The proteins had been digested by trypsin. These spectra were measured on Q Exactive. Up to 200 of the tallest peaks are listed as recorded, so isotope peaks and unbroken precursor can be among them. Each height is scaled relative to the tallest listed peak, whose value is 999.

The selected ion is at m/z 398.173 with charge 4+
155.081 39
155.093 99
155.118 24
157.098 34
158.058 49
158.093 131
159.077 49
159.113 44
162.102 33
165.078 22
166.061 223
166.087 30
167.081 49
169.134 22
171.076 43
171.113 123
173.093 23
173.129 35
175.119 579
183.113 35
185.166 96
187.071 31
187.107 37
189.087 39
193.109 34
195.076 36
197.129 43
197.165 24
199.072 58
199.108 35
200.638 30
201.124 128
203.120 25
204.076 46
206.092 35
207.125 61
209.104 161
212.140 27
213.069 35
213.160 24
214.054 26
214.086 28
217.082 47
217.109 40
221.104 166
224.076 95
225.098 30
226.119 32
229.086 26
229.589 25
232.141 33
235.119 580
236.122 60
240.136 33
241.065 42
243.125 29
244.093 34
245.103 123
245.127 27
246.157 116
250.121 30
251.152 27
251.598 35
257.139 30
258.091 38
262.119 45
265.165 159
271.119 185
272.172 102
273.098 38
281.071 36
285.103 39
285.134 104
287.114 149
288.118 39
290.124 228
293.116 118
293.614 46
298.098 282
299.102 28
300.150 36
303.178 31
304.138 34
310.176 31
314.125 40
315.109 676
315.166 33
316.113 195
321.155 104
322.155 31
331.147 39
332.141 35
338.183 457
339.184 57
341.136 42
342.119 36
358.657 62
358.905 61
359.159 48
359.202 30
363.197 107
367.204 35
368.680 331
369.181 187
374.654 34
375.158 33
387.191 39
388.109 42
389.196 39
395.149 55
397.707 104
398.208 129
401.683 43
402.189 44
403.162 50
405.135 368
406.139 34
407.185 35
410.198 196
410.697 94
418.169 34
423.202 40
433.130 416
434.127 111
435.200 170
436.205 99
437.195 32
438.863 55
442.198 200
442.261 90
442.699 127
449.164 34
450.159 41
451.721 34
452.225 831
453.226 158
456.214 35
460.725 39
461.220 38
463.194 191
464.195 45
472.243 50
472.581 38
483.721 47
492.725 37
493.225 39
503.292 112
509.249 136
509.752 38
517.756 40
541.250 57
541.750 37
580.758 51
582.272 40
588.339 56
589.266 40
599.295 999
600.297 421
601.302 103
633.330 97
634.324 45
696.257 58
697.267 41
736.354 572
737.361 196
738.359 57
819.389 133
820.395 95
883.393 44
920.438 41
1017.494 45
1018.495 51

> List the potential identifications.
NPHC[Carbamidomethyl]PTM[Oxidation]HFNYR, probability 99%

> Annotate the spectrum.
175.12 y1, 338.18 y2, 452.23 y3, 599.30 y4, 300.15 y4++, 736.35 y5, 368.68 y5++, 883.39 y6, 442.20 y6++, 492.73 y7++, 541.25 y8++, 418.17 b10+++, 158.09 y1-NH3, 321.16 y2-NH3, 435.20 y3-NH3, 582.27 y4-NH3, 819.39 y6-CH4SO, 410.20 y6-CH4SO++, 920.44 y7-CH4SO, 460.73 y7-CH4SO++, 483.72 y7-H2O++, 1017.49 y8-CH4SO, 509.25 y8-CH4SO++, 195.08 b2-NH3, 395.15 internal PHC[Carbamidomethyl], 339.18 y2 isotope, 369.18 y5++ isotope, 410.70 y6-CH4SO++ isotope, 436.21 y3-NH3 isotope, 442.70 y6++ isotope, 453.23 y3 isotope, 493.23 y7++ isotope, 509.75 y8-CH4SO++ isotope, 541.75 y8++ isotope, 600.30 y4 isotope, 601.30 y4 2nd isotope, 737.36 y5 isotope, 738.36 y5 2nd isotope, 820.40 y6-CH4SO isotope, 1018.50 y8-CH4SO isotope